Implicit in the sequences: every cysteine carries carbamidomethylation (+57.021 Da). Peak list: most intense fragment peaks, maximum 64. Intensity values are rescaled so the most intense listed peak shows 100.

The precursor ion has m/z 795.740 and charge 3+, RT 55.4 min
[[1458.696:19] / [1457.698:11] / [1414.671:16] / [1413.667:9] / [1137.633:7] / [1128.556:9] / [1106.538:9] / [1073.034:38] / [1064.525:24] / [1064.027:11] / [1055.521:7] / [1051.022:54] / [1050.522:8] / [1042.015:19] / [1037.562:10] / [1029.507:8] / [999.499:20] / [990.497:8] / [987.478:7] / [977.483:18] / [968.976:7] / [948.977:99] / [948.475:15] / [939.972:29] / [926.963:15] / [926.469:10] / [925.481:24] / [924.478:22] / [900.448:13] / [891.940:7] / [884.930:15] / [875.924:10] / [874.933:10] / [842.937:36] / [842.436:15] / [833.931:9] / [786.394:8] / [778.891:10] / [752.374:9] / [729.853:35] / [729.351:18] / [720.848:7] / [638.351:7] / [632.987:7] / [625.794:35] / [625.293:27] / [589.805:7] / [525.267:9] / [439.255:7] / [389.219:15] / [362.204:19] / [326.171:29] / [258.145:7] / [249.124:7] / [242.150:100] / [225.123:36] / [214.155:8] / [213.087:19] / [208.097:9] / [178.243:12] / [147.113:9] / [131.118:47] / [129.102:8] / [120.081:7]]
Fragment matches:
  242.15 b2
  225.12 b2-NH3
  326.17 int(PDL)
  1064.53 y19-NH3++ 13C
  925.48 y8 13C
  924.48 y8
  1458.70 y13 13C
  362.20 y3
  729.35 y13++
  948.48 y17++
  389.22 b3
  842.44 y15++
  1064.03 y19-NH3++
  1457.70 y13
  1037.56 y9
  525.27 y4
  147.11 y1
  129.10 y1-H2O
  214.16 a2
  258.15 y2-NH3
  120.08 immonium F
  638.35 y5
  439.26 int(PDLL)
Likeliest peptide: IQFTPDLLPADVIGTQIYSQK and a calcium ion in place of two protons (+37.947 Da), position not fixed by the fragments
Estimated confidence: good, 90%
Other candidates: none
Measured neutral mass: 2384.198 Da

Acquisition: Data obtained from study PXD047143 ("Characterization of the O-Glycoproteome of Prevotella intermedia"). Sample origin: Prevotella intermedia ATCC 25611 = DSM 20706. Experimental condition: strain: ATCC 25611. Enzyme: trypsin. Fragment spectra were generated by HCD and measured on Orbitrap Fusion Lumos.